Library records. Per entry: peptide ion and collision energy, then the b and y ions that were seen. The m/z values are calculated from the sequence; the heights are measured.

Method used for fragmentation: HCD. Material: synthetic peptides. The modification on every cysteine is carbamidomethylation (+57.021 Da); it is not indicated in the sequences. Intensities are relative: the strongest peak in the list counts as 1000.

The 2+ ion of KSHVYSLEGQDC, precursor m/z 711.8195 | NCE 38
179.048 , 1000 <y(1)> / 216.134 , 30 <b(2)> / 294.075 , 520 <y(2)> /
353.193 , 90 <b(3)> / 408.224 , 20 <b(7)²⁺> / 422.134 , 20 <y(3)> /
452.262 , 140 <b(4)> / 472.745 , 30 <b(8)²⁺> / 479.155 , 30 <y(4)> /
604.256 , 20 <y(10)²⁺> / 615.325 , 70 <b(5)> / 702.357 , 70 <b(6)> /
815.441 , 70 <b(7)> / 944.484 , 50 <b(8)> / 1001.505 , 40 <b(9)> /
1129.564 , 20 <b(10)> / 1294.537 , 20 <y(11)>

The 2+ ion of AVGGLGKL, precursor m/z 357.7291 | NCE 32
132.102 , 50 <y(1)> / 171.113 , 490 <b(2)> / 228.134 , 170 <b(3)> /
260.197 , 420 <y(2)> / 285.156 , 190 <b(4)> / 317.218 , 480 <y(3)> /
322.211 , 30 <y(7)²⁺> / 430.302 , 110 <y(4)> / 487.324 , 120 <y(5)> /
544.345 , 1000 <y(6)> / 643.414 , 40 <y(7)>

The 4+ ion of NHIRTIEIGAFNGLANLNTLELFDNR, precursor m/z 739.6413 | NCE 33
175.119 , 130 <y(1)> / 252.109 , 230 <b(2)> / 276.132 , 30 <y(4)²⁺> /
289.162 , 700 <y(2)> / 311.675 , 20 <b(5)²⁺> / 365.193 , 50 <b(3)> /
368.217 , 40 <b(6)²⁺> / 404.189 , 180 <y(3)> / 432.738 , 220 <b(7)²⁺> /
456.246 , 20 <b(12)³⁺> / 475.253 , 110 <b(13)³⁺> / 489.280 , 120 <b(8)²⁺> /
504.261 , 20 <y(8)²⁺> / 517.791 , 440 <b(9)²⁺> / 521.294 , 30 <b(4)> /
551.257 , 380 <y(4)> / 553.309 , 560 <b(10)²⁺> / 612.336 , 60 <b(17)³⁺> /
622.342 , 30 <b(5)> / 626.844 , 190 <b(11)²⁺> / 664.341 , 430 <y(5)> /
674.846 , 10 <y(11)²⁺> / 683.865 , 220 <b(12)²⁺> / 712.376 , 1000 <b(13)²⁺> /
735.426 , 80 <b(6)> / 768.918 , 140 <b(14)²⁺> / 793.384 , 570 <y(6)> /
804.436 , 160 <b(15)²⁺> / 851.459 , 10 <b(23)³⁺> / 852.439 , 40 <y(15)²⁺> /
861.458 , 110 <b(16)²⁺> / 864.469 , 250 <b(7)> / 906.468 , 320 <y(7)> /
918.000 , 60 <b(17)²⁺> / 961.492 , 10 <y(17)²⁺> / 975.021 , 20 <b(18)²⁺> /
977.553 , 170 <b(8)> / 1007.516 , 230 <y(8)> / 1025.545 , 10 <b(19)²⁺> /
1034.574 , 100 <b(9)> / 1105.611 , 250 <b(10)> / 1121.559 , 330 <y(9)> /
1146.608 , 20 <b(21)²⁺> / 1234.643 , 40 <y(10)> / 1252.680 , 70 <b(11)> /
1348.686 , 40 <y(11)> / 1366.723 , 20 <b(12)> / 1419.723 , 30 <y(12)> /
1423.744 , 20 <b(13)> / 1536.828 , 10 <b(14)>

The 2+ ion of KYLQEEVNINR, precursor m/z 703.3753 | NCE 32
175.119 , 140 <y(1)> / 289.162 , 70 <y(2)> / 292.166 , 140 <b(2)> /
402.246 , 50 <y(3)> / 405.250 , 110 <b(3)> / 516.289 , 230 <y(4)> /
615.357 , 230 <y(5)> / 744.400 , 300 <y(6)> / 791.393 , 30 <b(6)> /
873.442 , 630 <y(7)> / 890.462 , 30 <b(7)> / 1001.501 , 680 <y(8)> /
1004.505 , 30 <b(8)> / 1114.585 , 1000 <y(9)> / 1277.648 , 560 <y(10)>

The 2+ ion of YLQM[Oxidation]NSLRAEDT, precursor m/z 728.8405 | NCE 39
120.066 , 485 <y(1)> / 235.092 , 309 <y(2)> / 277.155 , 536 <b(2)> /
405.213 , 320 <b(3)> / 435.172 , 41 <y(4)> / 591.273 , 587 <y(5)> /
647.309 , 41 <y(11)²⁺> / 704.357 , 392 <y(6)> / 791.389 , 587 <y(7)> /
905.432 , 1000 <y(8)> / 1052.468 , 278 <y(9)> / 1180.526 , 93 <y(10)>

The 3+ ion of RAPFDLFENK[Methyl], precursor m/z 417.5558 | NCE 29
161.128 , 50 <y(1)> / 228.146 , 270 <b(2)> / 275.171 , 350 <y(2)> /
276.145 , 40 <y(4)²⁺> / 404.214 , 360 <y(3)> / 472.267 , 230 <b(4)> /
551.282 , 670 <y(4)> / 587.294 , 1000 <b(5)> / 664.366 , 150 <y(5)> /
700.378 , 110 <b(6)> / 779.393 , 60 <y(6)>

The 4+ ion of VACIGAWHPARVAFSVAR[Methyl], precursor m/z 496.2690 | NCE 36
171.113 , 150 <b(2)> / 189.135 , 210 <y(1)> / 331.143 , 120 <b(3)> /
408.904 , 50 <y(11)³⁺> / 446.272 , 50 <y(4)> / 495.796 , 20 <y(9)²⁺> /
513.616 , 70 <y(14)³⁺> / 544.322 , 860 <y(10)²⁺> / 551.311 , 30 <y(15)³⁺> /
593.341 , 50 <y(5)> / 612.852 , 360 <y(11)²⁺> / 664.378 , 50 <y(6)> /
705.891 , 240 <y(12)²⁺> / 741.410 , 90 <y(13)²⁺> / 763.446 , 40 <y(7)> /
769.921 , 1000 <y(14)²⁺> / 826.463 , 300 <y(15)²⁺>

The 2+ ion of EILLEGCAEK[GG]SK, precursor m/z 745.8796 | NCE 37
147.113 , 30 <y(1)> / 234.145 , 110 <y(2)> / 243.134 , 1000 <b(2)> /
356.218 , 360 <b(3)> / 469.302 , 40 <b(4)> / 476.283 , 430 <y(3)> /
605.325 , 180 <y(4)> / 676.362 , 210 <y(5)> / 836.393 , 170 <y(6)> /
893.415 , 730 <y(7)> / 1022.457 , 610 <y(8)> / 1135.541 , 340 <y(9)> /
1248.625 , 120 <y(10)>